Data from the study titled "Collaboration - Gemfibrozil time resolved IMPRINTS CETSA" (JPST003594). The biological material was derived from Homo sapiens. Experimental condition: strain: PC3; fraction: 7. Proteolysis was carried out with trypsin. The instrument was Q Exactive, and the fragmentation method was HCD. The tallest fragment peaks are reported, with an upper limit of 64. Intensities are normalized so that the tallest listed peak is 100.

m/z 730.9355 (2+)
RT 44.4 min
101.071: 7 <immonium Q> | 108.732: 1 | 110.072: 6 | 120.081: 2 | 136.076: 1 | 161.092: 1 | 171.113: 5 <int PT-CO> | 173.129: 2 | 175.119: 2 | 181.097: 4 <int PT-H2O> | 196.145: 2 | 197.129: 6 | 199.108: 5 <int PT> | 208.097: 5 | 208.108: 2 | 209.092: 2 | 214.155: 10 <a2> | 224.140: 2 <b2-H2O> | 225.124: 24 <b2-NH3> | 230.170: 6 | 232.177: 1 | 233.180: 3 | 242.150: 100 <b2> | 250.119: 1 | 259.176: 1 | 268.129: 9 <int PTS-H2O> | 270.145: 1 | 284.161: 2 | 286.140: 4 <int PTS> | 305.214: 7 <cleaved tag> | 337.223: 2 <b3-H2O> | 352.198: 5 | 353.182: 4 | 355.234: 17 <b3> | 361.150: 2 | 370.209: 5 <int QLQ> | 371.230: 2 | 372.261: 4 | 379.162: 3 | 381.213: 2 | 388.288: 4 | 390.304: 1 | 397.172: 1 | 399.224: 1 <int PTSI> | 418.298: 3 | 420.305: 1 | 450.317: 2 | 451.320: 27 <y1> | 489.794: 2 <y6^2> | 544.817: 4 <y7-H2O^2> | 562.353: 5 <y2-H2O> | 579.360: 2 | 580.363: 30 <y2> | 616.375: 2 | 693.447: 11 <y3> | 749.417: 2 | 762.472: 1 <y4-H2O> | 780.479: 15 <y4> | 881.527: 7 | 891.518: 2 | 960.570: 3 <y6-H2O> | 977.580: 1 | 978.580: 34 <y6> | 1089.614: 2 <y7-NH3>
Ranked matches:
* IQLQPTSIEK(tmtpro) | 0.99
Modified residues: a TMTpro tag on K10; Molecular formula: C59[13C]7H114N14[15N]2O20; Monoisotopic mass: 1459.8571 Da; Matched intensity: 77%; From protein: Mannose-1-phosphate guanylyltransferase catalytic subunit beta (GMPPB, Q9Y5P6); Protein positions: 186-195; Neutral mass: 1459.856 Da; Order not shown by the fragments: I1-Q2, P5-T6